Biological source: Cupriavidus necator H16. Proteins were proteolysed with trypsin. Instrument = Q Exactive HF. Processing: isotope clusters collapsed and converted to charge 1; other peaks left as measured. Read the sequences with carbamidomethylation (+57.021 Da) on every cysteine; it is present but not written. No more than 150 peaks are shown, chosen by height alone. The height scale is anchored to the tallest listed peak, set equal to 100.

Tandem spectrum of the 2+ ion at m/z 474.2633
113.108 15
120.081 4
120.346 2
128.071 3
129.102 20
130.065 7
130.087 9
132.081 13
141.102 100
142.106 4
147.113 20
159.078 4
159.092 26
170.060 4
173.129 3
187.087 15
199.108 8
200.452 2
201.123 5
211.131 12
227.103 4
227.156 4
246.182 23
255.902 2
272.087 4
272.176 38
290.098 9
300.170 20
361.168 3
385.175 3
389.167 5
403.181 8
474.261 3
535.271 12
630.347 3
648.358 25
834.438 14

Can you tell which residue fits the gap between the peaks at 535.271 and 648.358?
Here the gap is 113.087, a match for leucine or isoleucine (L/I) with its residue mass of 113.084.

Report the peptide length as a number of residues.
Length: 8 residues.

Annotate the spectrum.
129.102 = y1-H2O | 130.087 = y1-NH3 | 147.113 = y1 | 159.092 = imm(W) | 173.129 = internal LS-CO | 201.123 = internal LS | 246.182 = y2 | 272.087 = internal SSD-H2O | 272.176 = a2 | 290.098 = internal SSD | 300.170 = b2 | 389.167 = internal SSDV | 403.181 = internal LSSD | 474.261 = parent²⁺ | 535.271 = y5 | 630.347 = y6-H2O | 648.358 = y6 | 834.438 = y7

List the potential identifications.
IWLSSDVK [confident]

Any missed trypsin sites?
No missed sites.